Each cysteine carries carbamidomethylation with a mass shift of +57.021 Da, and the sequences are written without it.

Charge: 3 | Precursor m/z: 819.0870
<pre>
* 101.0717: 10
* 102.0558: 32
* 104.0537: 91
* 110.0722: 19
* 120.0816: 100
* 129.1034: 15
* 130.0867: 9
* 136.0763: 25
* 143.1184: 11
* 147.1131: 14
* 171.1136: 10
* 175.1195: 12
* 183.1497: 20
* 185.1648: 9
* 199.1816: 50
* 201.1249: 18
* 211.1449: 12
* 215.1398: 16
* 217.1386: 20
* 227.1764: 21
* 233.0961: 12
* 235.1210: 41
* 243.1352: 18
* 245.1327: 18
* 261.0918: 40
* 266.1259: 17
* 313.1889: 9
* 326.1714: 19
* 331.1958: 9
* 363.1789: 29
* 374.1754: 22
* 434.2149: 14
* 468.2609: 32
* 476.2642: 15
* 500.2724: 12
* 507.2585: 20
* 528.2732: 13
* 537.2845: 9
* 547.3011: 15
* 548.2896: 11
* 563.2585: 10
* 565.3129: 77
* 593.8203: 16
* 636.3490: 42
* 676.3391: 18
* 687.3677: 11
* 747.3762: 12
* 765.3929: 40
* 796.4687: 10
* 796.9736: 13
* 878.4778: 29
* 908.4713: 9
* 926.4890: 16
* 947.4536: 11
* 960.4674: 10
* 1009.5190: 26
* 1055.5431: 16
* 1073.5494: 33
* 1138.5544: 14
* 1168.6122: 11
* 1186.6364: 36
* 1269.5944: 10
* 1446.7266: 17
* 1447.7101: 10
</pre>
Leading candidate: LIGDTPIDTFLMEMLEAPHQLA
Confidence in the match: 99%
Molecular formula: C110H175N25O34S2; Precursor mass error: +8.8 ppm; Explained intensity: 80%; Bond coverage: 13 of 21; From protein: Retinoic acid receptor RXR-beta (RXRB, P28702); Species: Homo sapiens; Observed mass: 2454.239 Da
Peak annotations:
<pre>
* 101.0717: 10 "immonium Q"
* 102.0558: 32 "immonium E"
* 104.0537: 91 "immonium M"
* 110.0722: 19 "immonium H"
* 120.0816: 100 "immonium F"
* 129.1034: 15 "none"
* 130.0867: 9 "none"
* 136.0763: 25 "none"
* 143.1184: 11 "int IG-CO"
* 147.1131: 14 "none"
* 171.1136: 10 "int IG"
* 175.1195: 12 "none"
* 183.1497: 20 "int PI-CO"
* 185.1648: 9 "none"
* 199.1816: 50 "a2"
* 201.1249: 18 "none"
* 211.1449: 12 "int PI"
* 215.1398: 16 "int LE-CO"
* 217.1386: 20 "int LM-CO"
* 227.1764: 21 "b2"
* 233.0961: 12 "int ME-CO"
* 235.1210: 41 "int PH"
* 243.1352: 18 "int LE"
* 245.1327: 18 "int LM"
* 261.0918: 40 "int ME"
* 266.1259: 17 "int HQ"
* 313.1889: 9 "y3-H2O"
* 326.1714: 19 "int PID"
* 331.1958: 9 "y3"
* 363.1789: 29 "int PHQ"
* 374.1754: 22 "int LME"
* 434.2149: 14 "int APHQ"
* 468.2609: 32 "y4"
* 476.2642: 15 "int PHQL"
* 500.2724: 12 "b5"
* 507.2585: 20 "none"
* 528.2732: 13 "none"
* 537.2845: 9 "none"
* 547.3011: 15 "none"
* 548.2896: 11 "y5-NH3"
* 563.2585: 10 "none"
* 565.3129: 77 "y5"
* 593.8203: 16 "none"
* 636.3490: 42 "y6"
* 676.3391: 18 "none"
* 687.3677: 11 "none"
* 747.3762: 12 "y7-H2O"
* 765.3929: 40 "y7"
* 796.4687: 10 "none"
* 796.9736: 13 "none"
* 878.4778: 29 "y8"
* 908.4713: 9 "b9-H2O"
* 926.4890: 16 "b9"
* 947.4536: 11 "none"
* 960.4674: 10 "none"
* 1009.5190: 26 "y9"
* 1055.5431: 16 "b10-H2O"
* 1073.5494: 33 "b10"
* 1138.5544: 14 "y10"
* 1168.6122: 11 "none"
* 1186.6364: 36 "b11"
* 1269.5944: 10 "y11"
* 1446.7266: 17 "b13"
* 1447.7101: 10 "none"
</pre>

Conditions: The analysed material came from Homo sapiens. Conditions of this sample: material: cell line; clinical group: cervical cancer; strain: ME180C13. Spectra were acquired by HCD fragmentation.